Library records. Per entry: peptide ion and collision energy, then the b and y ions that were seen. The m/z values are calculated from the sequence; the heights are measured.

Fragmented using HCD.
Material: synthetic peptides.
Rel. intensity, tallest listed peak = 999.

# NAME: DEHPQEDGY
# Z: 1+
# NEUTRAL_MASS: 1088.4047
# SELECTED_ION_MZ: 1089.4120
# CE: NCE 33
Product m/z	height	annotation
182.081	20	y(1)
239.103	30	y(2)
245.077	10	b(2)
354.130	30	y(3)
382.136	509	b(3)
479.188	30	b(4)
483.172	50	y(4)
607.247	150	b(5)
611.231	60	y(5)
708.284	999	y(6)
736.290	120	b(6)
845.342	100	y(7)
851.317	130	b(7)
908.338	40	b(8)
974.385	30	y(8)

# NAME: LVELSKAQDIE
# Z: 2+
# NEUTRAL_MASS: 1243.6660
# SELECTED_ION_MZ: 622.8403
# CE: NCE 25
Product m/z	height	annotation
148.060	370	y(1)
213.160	999	b(2)
261.145	160	y(2)
342.202	450	b(3)
376.171	50	y(3)
455.286	100	b(4)
492.772	360	b(9)(2+)
504.230	30	y(4)
516.764	50	y(9)(2+)
542.318	50	b(5)
549.314	90	b(10)(2+)
566.298	40	y(10)(2+)
575.267	30	y(5)
670.413	20	b(6)
703.362	110	y(6)
741.451	40	b(7)
790.394	350	y(7)
869.509	80	b(8)
903.478	280	y(8)
984.536	440	b(9)
1032.521	779	y(9)
1097.620	100	b(10)
1131.589	50	y(10)

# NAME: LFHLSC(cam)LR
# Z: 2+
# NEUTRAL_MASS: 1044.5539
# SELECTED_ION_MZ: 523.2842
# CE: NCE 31
Product m/z	height	annotation
175.119	40	y(1)
261.160	20	b(2)
393.208	999	y(6)(2+)
398.219	270	b(3)
448.234	40	y(3)
466.742	180	y(7)(2+)
511.303	20	b(4)
535.266	470	y(4)
598.335	10	b(5)
648.350	609	y(5)
785.409	310	y(6)
932.477	50	y(7)

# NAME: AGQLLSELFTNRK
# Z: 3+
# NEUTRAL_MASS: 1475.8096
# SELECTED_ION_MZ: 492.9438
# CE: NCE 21
Product m/z	height	annotation
129.066	141	b(2)
147.113	51	y(1)
257.124	282	b(3)
370.208	115	b(4)
454.253	26	y(7)(2+)
483.293	38	b(5)
497.769	359	y(8)(2+)
518.305	26	y(4)
554.311	807	y(9)(2+)
610.854	999	y(10)(2+)
665.373	38	y(5)
674.883	410	y(11)(2+)
703.394	500	y(12)(2+)

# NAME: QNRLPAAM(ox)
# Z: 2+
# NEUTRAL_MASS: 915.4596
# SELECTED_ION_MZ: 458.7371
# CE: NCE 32
Product m/z	height	annotation
166.053	999	y(1)
237.090	470	y(2)
243.109	10	b(2)
256.651	30	b(4)(2+)
305.177	40	b(5)(2+)
308.127	30	y(3)
340.696	40	b(6)(2+)
376.214	30	b(7)(2+)
399.210	230	b(3)
405.180	160	y(4)
512.294	200	b(4)
609.347	30	b(5)
674.365	50	y(6)
680.384	370	b(6)
751.421	380	b(7)
788.408	50	y(7)

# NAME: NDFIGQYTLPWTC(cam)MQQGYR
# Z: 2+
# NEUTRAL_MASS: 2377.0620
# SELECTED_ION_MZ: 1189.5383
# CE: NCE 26
Product m/z	height	annotation
377.146	200	b(3)
395.204	30	y(3)
490.230	30	b(4)
547.251	20	b(5)
651.321	30	y(5)
675.310	50	b(6)
838.373	70	b(7)
939.421	70	b(8)
942.392	40	y(7)
1043.440	80	y(8)
1052.505	160	b(9)
1326.572	999	y(10)
1439.656	120	y(11)
1540.703	30	y(12)

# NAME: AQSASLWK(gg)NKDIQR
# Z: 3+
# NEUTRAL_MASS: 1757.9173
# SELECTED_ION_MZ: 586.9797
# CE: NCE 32
Product m/z	height	annotation
175.119	130	y(1)
200.103	330	b(2)
287.135	50	b(3)
303.178	60	y(2)
416.262	210	y(3)
493.756	110	b(8)(2+)
508.286	120	y(7)(2+)
531.289	110	y(4)
601.325	300	y(8)(2+)
657.867	200	y(9)(2+)
659.383	90	y(5)
701.383	280	y(10)(2+)
736.902	220	y(11)(2+)
773.426	210	y(6)
780.418	999	y(12)(2+)
986.505	150	b(8)
1015.564	160	y(7)
1201.644	120	y(8)

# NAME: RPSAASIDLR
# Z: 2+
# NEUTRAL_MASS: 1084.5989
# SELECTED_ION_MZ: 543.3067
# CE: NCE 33
Product m/z	height	annotation
175.119	76	y(1)
288.203	999	y(2)
465.256	13	y(9)(2+)
570.299	13	b(6)
683.383	13	b(7)
798.410	531	b(8)
911.495	13	b(9)
929.505	51	y(9)